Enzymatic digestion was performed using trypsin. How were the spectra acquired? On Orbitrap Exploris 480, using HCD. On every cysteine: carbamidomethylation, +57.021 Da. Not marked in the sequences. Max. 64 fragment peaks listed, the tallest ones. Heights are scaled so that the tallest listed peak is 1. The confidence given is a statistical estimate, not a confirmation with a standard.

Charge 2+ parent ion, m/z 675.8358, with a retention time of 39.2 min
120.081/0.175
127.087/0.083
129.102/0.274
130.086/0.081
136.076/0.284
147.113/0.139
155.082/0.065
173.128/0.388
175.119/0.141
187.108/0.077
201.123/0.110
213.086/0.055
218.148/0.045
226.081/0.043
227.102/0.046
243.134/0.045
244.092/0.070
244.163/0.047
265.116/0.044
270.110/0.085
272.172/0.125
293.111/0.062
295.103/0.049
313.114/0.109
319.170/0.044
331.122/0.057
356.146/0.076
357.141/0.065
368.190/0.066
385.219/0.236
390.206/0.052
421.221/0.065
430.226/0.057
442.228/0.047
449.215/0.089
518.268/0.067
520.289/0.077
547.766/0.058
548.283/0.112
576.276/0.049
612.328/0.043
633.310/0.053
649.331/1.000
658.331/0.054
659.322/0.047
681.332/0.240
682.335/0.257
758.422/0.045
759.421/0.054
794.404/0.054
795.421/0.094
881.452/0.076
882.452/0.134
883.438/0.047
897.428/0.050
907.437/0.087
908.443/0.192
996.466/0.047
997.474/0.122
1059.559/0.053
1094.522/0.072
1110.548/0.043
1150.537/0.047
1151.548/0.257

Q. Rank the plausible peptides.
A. SIGPDSIYQAGSR
Match confidence: secure, 99%

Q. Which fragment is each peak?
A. 136.076 is Imm-Y, 173.128 is a2+, 175.119 is y1+, 201.123 is b2+, 270.110 is int. GPD, 319.170 is y3+, 357.141 is int. GPDS, 390.206 is y4+, 518.268 is y5+, 681.332 is y6+, 794.404 is y7+, 881.452 is y8+, 996.466 is y9+, 1150.537 is y11+

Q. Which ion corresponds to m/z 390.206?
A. That peak, m/z 390.206, is y4+: the last 4 residues (AGSR), charge 1+.

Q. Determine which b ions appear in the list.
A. b2.

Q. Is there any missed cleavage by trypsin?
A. None were missed.

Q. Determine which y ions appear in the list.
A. y1, y3, y4, y5, y6, y7, y8, y9 and y11.